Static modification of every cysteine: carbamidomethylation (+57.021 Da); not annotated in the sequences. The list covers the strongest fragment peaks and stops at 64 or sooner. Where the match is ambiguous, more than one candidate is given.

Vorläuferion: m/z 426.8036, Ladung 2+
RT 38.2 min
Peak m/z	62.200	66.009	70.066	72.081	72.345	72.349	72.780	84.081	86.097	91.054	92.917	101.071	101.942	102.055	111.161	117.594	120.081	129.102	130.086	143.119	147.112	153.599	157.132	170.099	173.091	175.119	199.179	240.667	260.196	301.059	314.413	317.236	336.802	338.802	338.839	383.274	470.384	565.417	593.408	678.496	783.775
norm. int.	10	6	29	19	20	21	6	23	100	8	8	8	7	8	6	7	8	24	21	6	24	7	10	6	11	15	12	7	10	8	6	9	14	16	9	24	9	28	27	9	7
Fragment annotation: 147.112: y1, 260.196: y2, 383.274: b3, 240.667: b4++, 593.408: b5, 129.102: y1-H2O, 130.086: y1-NH3, 565.417: a5, 70.066: immonium P, 84.081: immonium K-NH3, 86.097: immonium L/I
Sequence: RLLPILK - 90%
Calculated monoisotopic mass: 851.5957 Da | Mass error: -3.5 ppm | Explained intensity: 52% | Protein match: DNA gyrase subunit B (gyrB, A0A0K2G792)

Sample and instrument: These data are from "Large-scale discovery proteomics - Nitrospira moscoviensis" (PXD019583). Organism of origin: Nitrospira moscoviensis. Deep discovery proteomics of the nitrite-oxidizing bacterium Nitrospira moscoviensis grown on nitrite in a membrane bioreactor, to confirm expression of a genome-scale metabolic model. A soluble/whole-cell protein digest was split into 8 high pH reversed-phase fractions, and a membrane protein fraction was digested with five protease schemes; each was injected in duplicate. Experimental condition: run type: fraction series; strain: M-1; genome: NZ_CP011801.1; material: cells; medium: NOB mineral salts medium with nitrite; setting: membrane bioreactor, steady state; extract: soluble protein fraction, high pH reversed-phase fractionated; fraction: high pH fraction 7. The sample was digested using trypsin. The spectra were recorded on Q Exactive.